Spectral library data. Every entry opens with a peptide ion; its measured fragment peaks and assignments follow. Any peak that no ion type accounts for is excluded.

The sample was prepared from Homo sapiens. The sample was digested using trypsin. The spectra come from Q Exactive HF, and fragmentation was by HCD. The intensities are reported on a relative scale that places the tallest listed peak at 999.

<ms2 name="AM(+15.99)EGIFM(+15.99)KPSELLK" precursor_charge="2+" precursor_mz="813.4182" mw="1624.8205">
<mzs>120.081 129.102 130.087 147.113 219.080 260.198 405.144 686.411 781.421 1044.615 1108.606</mzs>
<intensities>245 905 213 424 247 198 220 451 999 376 341</intensities>
<ion>"imm. F" "y1-H2O" "y1-NH3" "y1" "b2" "y2" "b4" "y6" "prec-CH4SO++" "y9-CH4SO" "y9"</ion>
</ms2>
ID confidence: confident

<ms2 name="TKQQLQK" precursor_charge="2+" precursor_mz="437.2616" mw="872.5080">
<mzs>74.061 84.045 84.081 86.097 101.071 129.102 130.087 147.113 212.139 230.150 242.150 257.127 257.163 258.145 275.172 358.210 370.209 378.225 386.738 388.256 428.261 428.753 499.290 516.315 627.347 644.373</mzs>
<intensities>118 126 241 184 71 999 106 221 67 137 39 36 43 61 53 40 43 39 118 60 29 53 26 48 131 178</intensities>
<ion>"a1" "imm. Q-NH3" "imm. K-NH3" "imm. L/I" "imm. Q" "y1-H2O" "y1-NH3" "y1" "b2-H2O" "b2" "internal-QL" "internal-QQ" "y2-H2O" "y2-NH3" "y2" "b3" "internal-QQL" "y6-NH3++" "y6++" "y3" "prec-H2O++" "prec-NH3++" "y4-NH3" "y4" "y5-NH3" "y5"</ion>
</ms2>
ID confidence: confident

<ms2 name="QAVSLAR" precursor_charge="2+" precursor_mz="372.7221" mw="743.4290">
<mzs>72.081 84.045 86.097 101.071 157.134 175.119 182.093 185.129 246.157 258.145 359.240 363.718 446.273 545.342</mzs>
<intensities>198 40 999 48 302 73 52 161 42 59 37 160 160 89</intensities>
<ion>"imm. V" "imm. Q-NH3" "imm. L/I" "a1" "internal-LA-CO" "y1" "b2-H2O" "internal-LA" "y2" "internal-AVS" "y3" "prec-H2O++" "y4" "y5"</ion>
</ms2>
ID confidence: confident

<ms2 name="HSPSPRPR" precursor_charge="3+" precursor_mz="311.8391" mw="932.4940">
<mzs>70.066 110.072 112.087 157.097 175.119 185.091 197.104 225.098 254.652 263.167 272.172 305.835 346.204 346.698 355.210 398.725 411.246 508.301 595.330</mzs>
<intensities>255 999 40 64 205 59 59 227 50 63 201 356 39 49 358 674 39 115 54</intensities>
<ion>"imm. P" "imm. H" "imm. R-NH3" "internal-SP-CO" "y1" "internal-SP" "a2" "b2" "y4-NH3++" "y4++" "y2" "prec-H2O+++" "y6-H2O++" "y6-NH3++" "y6++" "y7++" "y3-NH3" "y4-NH3" "y5-NH3"</ion>
</ms2>
ID confidence: confident

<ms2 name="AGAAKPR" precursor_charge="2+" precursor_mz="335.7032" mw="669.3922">
<mzs>70.066 84.081 101.071 112.087 129.066 175.119 200.103 236.156 271.675 272.173 300.185 400.267 471.305 542.346 599.362</mzs>
<intensities>111 684 163 56 328 497 209 168 431 407 999 257 523 215 204</intensities>
<ion>"imm. P" "imm. K-NH3" "a2" "imm. R-NH3" "b2" "y1" "b3" "y4++" "y5++" "y2" "y6++" "y3" "y4" "y5" "y6"</ion>
</ms2>
ID confidence: confident